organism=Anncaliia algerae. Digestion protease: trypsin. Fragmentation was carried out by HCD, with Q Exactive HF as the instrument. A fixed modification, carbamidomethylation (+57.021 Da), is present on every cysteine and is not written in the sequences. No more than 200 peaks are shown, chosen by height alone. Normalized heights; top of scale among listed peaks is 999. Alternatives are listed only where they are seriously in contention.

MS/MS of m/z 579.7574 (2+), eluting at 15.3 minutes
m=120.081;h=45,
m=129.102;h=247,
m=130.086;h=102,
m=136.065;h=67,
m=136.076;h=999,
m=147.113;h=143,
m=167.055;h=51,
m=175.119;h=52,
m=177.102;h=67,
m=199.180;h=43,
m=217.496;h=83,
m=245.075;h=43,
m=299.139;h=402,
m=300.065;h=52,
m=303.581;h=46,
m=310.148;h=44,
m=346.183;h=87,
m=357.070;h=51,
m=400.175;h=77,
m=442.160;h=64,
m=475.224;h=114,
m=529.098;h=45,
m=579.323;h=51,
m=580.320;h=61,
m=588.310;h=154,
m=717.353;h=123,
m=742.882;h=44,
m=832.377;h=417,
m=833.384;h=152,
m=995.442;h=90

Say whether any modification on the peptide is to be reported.
No modifications to list.

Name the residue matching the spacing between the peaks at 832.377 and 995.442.
The two peaks differ by 163.065; this matches tyrosine (Y), residue mass 163.063.

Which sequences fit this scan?
YYDEIENGR [confident]

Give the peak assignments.
136.076 [Imm-Y], 832.377 [y7], 299.139 [a2], 588.310 [y5], 833.384 [y7+i], 717.353 [y6], 475.224 [y4], 995.442 [y8], 346.183 [y3], 442.160 [b3], 175.119 [y1], 245.075 [DE internal]

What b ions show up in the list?
b3.

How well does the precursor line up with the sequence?
Referenced to the computed m/z of 579.7567, the error is +1.1 ppm.

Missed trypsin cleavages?
Missed cleavages: none.

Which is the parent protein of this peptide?
Rab-GAP TBC domain-containing protein (H312_00421, A0A059F587), residues 248 to 256.